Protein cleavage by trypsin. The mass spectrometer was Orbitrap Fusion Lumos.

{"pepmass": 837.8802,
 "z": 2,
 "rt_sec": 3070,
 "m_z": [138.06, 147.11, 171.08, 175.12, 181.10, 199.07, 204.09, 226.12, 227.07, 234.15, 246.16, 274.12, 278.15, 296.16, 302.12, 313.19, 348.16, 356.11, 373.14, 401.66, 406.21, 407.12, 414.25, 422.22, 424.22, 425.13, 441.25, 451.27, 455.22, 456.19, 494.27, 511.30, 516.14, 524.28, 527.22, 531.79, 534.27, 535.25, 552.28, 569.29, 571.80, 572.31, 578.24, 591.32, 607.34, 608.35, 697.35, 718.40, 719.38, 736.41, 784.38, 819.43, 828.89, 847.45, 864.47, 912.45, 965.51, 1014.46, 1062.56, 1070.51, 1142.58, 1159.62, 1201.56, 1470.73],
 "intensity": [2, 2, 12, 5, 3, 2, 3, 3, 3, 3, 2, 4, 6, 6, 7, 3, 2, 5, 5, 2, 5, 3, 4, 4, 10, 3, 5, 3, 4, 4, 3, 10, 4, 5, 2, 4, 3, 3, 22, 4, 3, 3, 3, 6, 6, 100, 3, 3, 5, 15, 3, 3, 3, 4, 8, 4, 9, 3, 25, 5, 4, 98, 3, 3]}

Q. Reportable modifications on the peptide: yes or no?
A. Yes, the peptide bears cyclisation to pyroglutamate on the N-terminus and carbamidomethylation on C4.

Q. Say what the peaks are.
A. 175.12 y1 +R | 246.16 y2 +A | 414.25 y4 +PA | 511.30 y5 +P | 608.35 y6 +P | 736.41 y7 +Q | 864.47 y8 +Q | 965.51 y9 +T | 1062.56 y10 +P | 531.79 y10++ | 1159.62 y11 +P | 227.07 b2 +[Gln->pyro-Glu]-QD | 356.11 b3 +E | 516.14 b4 +C[Carbamidomethyl] | 494.27 y5-NH3 | 591.32 y6-NH3 | 719.38 y7-NH3 | 847.45 y8-NH3 | 424.22 y8-NH3++ | 1142.58 y11-NH3 | 571.80 y11-NH3++ | 199.07 a2 | 828.89 prec-H2O++ | 226.12 int. QP | 278.15 int. PPT-H2O | 296.16 int. PPT | 456.19 int. C[Carbamidomethyl]PPT | 552.28 int. PPTQQ

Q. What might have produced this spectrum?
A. [Gln->pyro-Glu]-QDEC[Carbamidomethyl]PPTQQPPPAAR - 0.99